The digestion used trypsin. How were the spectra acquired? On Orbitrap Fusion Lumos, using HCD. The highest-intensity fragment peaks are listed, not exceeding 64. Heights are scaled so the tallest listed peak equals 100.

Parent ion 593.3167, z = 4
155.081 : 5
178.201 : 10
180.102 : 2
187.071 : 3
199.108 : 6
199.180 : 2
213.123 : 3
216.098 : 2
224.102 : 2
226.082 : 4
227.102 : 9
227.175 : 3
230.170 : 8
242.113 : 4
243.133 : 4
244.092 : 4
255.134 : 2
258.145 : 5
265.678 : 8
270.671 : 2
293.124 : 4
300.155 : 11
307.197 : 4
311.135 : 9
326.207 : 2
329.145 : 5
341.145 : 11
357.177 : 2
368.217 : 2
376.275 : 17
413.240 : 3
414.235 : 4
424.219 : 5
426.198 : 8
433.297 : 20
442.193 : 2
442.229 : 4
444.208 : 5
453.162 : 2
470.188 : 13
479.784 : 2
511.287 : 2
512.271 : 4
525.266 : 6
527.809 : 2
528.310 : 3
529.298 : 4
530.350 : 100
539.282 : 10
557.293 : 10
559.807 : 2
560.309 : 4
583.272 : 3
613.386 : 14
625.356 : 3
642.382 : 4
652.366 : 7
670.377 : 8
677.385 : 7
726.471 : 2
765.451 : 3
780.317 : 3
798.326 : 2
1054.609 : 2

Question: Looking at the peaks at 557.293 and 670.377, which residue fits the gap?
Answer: Between the peaks lies a gap of 113.084, matching leucine or isoleucine (L/I), for which the residue mass is 113.084.

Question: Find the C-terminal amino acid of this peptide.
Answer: Lysine [K].

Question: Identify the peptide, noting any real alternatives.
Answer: SGLGELILPENEPGSSIM[Oxidation]PGK[TMT6plex] 98%

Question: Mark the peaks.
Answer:
530.350: y3
433.297: y2
376.275: y1
613.386: y4-CH4SO
470.188: int(PENE)
341.145: int(PEN)
300.155: int(LGE)
539.282: b6-H2O
557.293: b6
227.102: int(PE)
426.198: b5-H2O
670.377: b7
230.170: intact tag
265.678: y3 2+
677.385: y4
652.366: b7-H2O
199.108: int(PE-CO)
258.145: b3
155.081: int(PG)
444.208: b5
329.145: int(PGSS)
529.298: a6
442.229: int(PGSSI)
244.092: int(EN)
226.082: int(EN-H2O)
642.382: a7
242.113: int(PGS)
243.133: int(EL)
413.240: int(LGEL)
187.071: int(GE)
765.451: b8-H2O
227.175: int(LI)
1054.609: y9-CH4SO
559.807: y9 2+
357.177: int(GLGE)
224.102: int(PGS-H2O)
527.809: y9-CH4SO 2+
216.098: int(EN-CO)
726.471: y5-CH4SO
199.180: int(LI-CO)

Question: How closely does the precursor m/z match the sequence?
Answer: Compared with the calculated m/z (593.3161), the error amounts to +1.1 ppm.